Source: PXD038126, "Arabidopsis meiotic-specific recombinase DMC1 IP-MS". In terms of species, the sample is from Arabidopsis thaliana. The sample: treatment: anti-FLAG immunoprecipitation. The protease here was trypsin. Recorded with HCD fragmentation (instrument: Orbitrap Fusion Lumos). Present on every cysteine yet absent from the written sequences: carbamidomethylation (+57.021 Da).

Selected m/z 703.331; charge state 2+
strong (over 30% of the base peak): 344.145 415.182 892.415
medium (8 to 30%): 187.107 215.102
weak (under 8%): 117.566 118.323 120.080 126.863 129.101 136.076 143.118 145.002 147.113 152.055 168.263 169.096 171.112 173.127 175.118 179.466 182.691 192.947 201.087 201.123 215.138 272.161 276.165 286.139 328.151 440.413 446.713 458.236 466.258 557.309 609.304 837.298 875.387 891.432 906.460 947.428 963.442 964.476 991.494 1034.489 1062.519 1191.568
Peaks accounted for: y1 175.118 | y2 276.165 | y5 609.304 | y8 892.415 | y8 2+ 446.713 | y9 991.494 | y10 1062.519 | y11 1191.568 | b2 215.102 | b3 344.145 | b4 415.182 | y8-NH3 875.387 | a2 187.107 | int AV-CO 143.118 | int AV 171.112 | int EA 201.087 | F immonium 120.080
Possible peptides:
* DVEAVPGEGFQ[+0.9840]TR (fairly confident, 95%)
Formula: C60H92N16O23 | Theoretical neutral mass: 1404.6521 Da | Intensity explained: 73% | Bonds covered: 7 of 12 | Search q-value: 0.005 | Residues whose order the peaks leave open: D1-V2, P6-E8, G9-Q11